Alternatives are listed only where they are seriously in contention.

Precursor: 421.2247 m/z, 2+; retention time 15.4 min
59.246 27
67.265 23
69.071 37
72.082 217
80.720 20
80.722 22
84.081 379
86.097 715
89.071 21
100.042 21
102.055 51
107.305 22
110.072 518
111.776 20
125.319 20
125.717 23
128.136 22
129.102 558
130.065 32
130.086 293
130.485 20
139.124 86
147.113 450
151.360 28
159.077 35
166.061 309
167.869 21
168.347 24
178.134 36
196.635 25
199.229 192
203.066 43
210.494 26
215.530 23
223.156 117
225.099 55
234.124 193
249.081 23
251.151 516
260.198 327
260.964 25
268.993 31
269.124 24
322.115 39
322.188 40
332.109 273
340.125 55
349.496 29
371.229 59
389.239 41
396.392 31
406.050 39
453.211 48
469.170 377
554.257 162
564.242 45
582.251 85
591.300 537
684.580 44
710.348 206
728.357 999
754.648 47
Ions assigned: 147.113 y1 +K, 260.198 y2 +I, 389.239 y3 +E, 591.300 y5 +SD, 728.357 y6 +H, 251.151 b2 +IH, 453.211 b4 +SD, 582.251 b5 +E, 129.102 y1-H2O, 130.086 y1-NH3, 371.229 y3-H2O, 710.348 y6-H2O, 564.242 b5-H2O, 223.156 a2, 554.257 a5, 203.066 SD internal, 225.099 HS internal, 322.115 HSD-H2O internal, 332.109 SDE internal, 340.125 HSD internal, 469.170 HSDE internal, 84.081 imm(K-NH3), 86.097 imm(L/I), 102.055 imm(E), 110.072 imm(H)
Proposed peptide: IHSDEIK, 99%
Modified residues: none; Mass error: +0.8 ppm; Explained intensity: 79%; Backbone bonds with an ion: 5 of 6; From protein: Imidazolonepropionase (hutI, A0A0B7H2H9); Location: 249-255; Measured neutral mass: 840.435 Da; Stretches of unproven order: S3-D4

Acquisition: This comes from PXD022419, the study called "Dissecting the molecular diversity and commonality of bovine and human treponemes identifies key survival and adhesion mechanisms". The sample: organism: Treponema phagedenis; material: cell pellet. Protease: trypsin. Measurements were performed with Q Exactive as the instrument.